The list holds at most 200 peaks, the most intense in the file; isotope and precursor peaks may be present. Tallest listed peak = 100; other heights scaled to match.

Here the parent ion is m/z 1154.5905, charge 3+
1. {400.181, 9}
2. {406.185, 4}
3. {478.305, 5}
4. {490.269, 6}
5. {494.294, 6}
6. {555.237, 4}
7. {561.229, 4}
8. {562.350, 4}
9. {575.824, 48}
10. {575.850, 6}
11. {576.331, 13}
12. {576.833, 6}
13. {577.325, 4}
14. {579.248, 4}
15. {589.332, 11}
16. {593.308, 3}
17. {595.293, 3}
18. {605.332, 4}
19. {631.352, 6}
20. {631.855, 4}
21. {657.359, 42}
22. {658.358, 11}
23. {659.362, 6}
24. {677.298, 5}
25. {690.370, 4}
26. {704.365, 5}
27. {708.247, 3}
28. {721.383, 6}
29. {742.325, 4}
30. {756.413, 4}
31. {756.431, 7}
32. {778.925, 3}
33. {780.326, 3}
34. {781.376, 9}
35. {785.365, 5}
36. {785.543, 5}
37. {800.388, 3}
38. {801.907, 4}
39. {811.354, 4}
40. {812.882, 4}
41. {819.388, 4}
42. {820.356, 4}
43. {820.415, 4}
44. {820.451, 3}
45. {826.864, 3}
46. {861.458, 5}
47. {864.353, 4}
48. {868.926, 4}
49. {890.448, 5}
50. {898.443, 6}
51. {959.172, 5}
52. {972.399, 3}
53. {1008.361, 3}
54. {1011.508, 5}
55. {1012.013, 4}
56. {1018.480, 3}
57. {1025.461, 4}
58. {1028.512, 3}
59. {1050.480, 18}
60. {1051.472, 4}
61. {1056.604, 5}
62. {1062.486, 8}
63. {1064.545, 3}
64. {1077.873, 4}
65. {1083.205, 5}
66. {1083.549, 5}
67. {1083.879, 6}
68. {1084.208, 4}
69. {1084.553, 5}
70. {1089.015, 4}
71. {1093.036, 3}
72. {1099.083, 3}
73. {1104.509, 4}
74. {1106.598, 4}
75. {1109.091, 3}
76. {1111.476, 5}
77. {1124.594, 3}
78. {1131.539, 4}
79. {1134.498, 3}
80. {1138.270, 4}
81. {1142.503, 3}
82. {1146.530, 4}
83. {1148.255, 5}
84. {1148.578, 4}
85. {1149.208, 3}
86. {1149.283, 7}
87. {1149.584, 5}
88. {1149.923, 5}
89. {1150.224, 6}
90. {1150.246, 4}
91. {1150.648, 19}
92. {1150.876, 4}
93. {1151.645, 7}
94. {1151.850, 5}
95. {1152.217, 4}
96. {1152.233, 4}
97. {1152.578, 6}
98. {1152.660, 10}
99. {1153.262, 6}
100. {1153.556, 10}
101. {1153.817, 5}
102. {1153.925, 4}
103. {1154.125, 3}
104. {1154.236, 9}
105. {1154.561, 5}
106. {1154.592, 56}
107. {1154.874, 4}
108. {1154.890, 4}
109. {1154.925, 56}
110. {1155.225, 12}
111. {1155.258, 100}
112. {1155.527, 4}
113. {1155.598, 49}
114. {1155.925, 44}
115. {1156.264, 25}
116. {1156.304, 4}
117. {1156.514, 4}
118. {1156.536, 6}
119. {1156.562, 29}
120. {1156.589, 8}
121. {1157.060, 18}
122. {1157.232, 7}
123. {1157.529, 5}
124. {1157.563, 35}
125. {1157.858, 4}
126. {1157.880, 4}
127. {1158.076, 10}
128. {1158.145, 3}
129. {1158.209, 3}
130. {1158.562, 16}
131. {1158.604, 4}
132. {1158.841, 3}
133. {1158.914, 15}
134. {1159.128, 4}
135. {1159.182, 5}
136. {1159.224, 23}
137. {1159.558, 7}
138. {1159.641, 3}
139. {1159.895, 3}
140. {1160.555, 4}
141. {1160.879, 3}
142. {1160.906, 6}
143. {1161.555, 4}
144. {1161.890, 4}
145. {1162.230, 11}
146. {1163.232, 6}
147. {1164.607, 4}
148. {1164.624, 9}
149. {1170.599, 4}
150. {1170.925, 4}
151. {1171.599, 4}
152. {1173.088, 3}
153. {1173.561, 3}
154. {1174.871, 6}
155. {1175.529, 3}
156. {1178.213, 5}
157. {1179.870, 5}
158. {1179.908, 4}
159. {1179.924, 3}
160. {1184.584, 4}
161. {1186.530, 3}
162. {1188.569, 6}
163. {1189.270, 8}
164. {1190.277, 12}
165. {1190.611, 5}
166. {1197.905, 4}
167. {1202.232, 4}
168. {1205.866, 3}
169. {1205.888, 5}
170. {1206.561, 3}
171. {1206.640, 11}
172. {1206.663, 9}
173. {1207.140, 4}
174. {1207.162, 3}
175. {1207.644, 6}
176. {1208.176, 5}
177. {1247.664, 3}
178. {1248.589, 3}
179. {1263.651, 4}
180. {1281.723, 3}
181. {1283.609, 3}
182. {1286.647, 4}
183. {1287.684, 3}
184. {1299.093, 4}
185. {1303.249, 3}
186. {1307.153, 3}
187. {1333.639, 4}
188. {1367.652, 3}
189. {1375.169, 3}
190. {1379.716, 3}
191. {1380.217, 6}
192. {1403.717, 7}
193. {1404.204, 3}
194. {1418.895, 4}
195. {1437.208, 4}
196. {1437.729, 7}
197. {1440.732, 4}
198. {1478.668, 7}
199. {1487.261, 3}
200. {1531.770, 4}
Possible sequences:
#1 TIQFVDWC(cam)PTGFK(cam)VGINYQPPTVVPGGDLAK (prob. 35%)
Neutral mass: 3460.750 Da
Fragment matches: 657.359 = y_7 | 756.431 = y_8 | 1150.648 = y_12 | 575.824 = y_12 2+ | 721.383 = y_14 2+ | 1158.145 = y_22 2+ | 1206.640 = y_23 2+ | 1286.647 = y_24 2+ | 1379.716 = y_25 2+ | 1437.208 = y_26 2+ | 490.269 = b_4 | 589.332 = b_5 | 704.365 = b_6 | 890.448 = b_7 | 1050.480 = b_8 | 1248.589 = b_10 | 819.388 = b_13 2+ | 868.926 = b_14 2+ | 1156.562 = b_19 2+ | 631.352 = y_13-NH3 2+ | 1099.083 = y_21-NH3 2+ | 1154.592 = precursor 3+ | 494.294 = int(PPTVV) | 576.331 = y_12 2+ 13C | 576.833 = y_12 2+ 13C2 | 631.855 = y_13-NH3 2+ 13C | 658.358 = y_7 13C | 659.362 = y_7 13C2 | 1151.645 = y_12 13C | 1154.925 = precursor 3+ 13C | 1155.258 = precursor 3+ 13C2 | 1155.598 = precursor 3+ 13C3 | 1157.060 = b_19 2+ 13C | 1157.563 = b_19 2+ 13C2 | 1207.140 = y_23 2+ 13C | 1207.644 = y_23 2+ 13C2 | 1380.217 = y_25 2+ 13C

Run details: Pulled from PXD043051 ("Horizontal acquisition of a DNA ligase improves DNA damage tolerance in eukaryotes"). The sample originates from Adineta vaga. The sample: material: whole animal soluble protein extract. Digestion was done with trypsin. Measured on timsTOF Pro.